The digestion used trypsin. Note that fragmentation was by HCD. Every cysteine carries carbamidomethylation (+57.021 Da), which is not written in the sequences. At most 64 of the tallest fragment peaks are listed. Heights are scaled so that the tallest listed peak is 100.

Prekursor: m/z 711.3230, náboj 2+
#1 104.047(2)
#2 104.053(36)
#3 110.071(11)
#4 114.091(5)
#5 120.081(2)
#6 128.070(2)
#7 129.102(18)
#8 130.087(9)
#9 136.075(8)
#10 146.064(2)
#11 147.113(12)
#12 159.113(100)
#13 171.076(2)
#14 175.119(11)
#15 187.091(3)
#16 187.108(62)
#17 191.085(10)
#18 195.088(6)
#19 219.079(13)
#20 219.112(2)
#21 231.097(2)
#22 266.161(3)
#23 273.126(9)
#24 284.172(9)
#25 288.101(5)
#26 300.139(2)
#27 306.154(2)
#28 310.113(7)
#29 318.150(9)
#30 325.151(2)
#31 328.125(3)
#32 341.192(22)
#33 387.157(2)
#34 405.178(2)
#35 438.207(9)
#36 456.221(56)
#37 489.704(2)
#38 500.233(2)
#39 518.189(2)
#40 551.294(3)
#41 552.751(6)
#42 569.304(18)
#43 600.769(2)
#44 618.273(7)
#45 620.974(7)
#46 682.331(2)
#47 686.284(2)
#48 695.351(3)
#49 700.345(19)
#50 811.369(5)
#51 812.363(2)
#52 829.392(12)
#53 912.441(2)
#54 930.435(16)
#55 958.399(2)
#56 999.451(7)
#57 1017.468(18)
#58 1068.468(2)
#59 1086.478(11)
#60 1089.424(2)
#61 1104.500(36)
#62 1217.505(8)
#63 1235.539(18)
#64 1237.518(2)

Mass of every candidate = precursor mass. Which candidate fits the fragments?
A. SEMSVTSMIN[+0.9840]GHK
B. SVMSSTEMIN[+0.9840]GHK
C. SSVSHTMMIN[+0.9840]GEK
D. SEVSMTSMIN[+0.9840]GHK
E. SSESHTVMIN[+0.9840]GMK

Answer: B

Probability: 99%
Ion assignments: 104.053 = imm M, 110.071 = imm H, 129.102 = y1-H2O, 130.087 = y1-NH3, 147.113 = y1, 159.113 = a2, 187.108 = b2, 191.085 = internal MS-CO, 195.088 = internal GH, 219.079 = internal MS, 231.097 = internal TE, 266.161 = y2-H2O, 284.172 = y2, 300.139 = b3-H2O, 310.113 = internal N[+0.9840]GH, 318.150 = b3, 341.192 = y3, 405.178 = b4, 438.207 = y4-H2O, 456.221 = y4, 500.233 = y9-H2O^2, 552.751 = y10^2, 569.304 = y5, 618.273 = y11^2, 700.345 = y6, 811.369 = y7-H2O, 812.363 = y7-NH3, 829.392 = y7, 930.435 = y8, 999.451 = y9-H2O, 1017.468 = y9, 1086.478 = y10-H2O, 1104.500 = y10, 1235.539 = y11